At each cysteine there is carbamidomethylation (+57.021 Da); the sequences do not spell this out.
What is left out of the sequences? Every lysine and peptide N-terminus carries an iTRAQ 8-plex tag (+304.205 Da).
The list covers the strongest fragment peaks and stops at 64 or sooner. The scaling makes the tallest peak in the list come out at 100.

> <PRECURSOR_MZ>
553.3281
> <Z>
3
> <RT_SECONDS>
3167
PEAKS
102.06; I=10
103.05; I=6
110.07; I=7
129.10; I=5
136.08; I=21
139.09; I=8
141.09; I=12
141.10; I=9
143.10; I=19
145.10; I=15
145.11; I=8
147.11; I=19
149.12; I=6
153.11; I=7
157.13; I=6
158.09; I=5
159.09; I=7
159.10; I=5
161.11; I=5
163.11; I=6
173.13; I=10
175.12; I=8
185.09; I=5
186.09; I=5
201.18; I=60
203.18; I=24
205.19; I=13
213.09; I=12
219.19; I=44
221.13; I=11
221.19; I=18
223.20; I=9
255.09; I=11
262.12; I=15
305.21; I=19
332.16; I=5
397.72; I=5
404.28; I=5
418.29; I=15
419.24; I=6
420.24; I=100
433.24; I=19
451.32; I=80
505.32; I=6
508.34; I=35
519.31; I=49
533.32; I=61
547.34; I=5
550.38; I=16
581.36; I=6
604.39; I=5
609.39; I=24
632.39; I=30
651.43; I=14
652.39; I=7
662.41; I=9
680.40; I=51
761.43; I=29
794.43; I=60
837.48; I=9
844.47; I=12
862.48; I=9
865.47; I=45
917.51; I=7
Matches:
1) DLFNAIATGK - secure, 99%
Modified residues: only the fixed ones
Elemental formula: C61[13C]14H124N18[15N]2O21
Matched intensity: 41%
Stretches of unproven order: F3-N4, I6-A7
Fragment annotation: 158.09: int. NA-CO, 186.09: int. NA, 262.12: int. FN, 305.21: tag ion, 420.24: b1, 451.32: y1, 505.32: a2, 508.34: y2, 533.32: b2, 609.39: y3, 652.39: a3, 662.41: y4-H2O, 794.43: b4, 837.48: a5, 865.47: b5

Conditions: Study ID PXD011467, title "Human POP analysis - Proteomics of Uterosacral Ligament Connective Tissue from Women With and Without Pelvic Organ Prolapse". organism=Homo sapiens. Experimental condition: material: uterosacral ligament connective tissue. The proteins were cleaved with trypsin. Instrument | Q Exactive.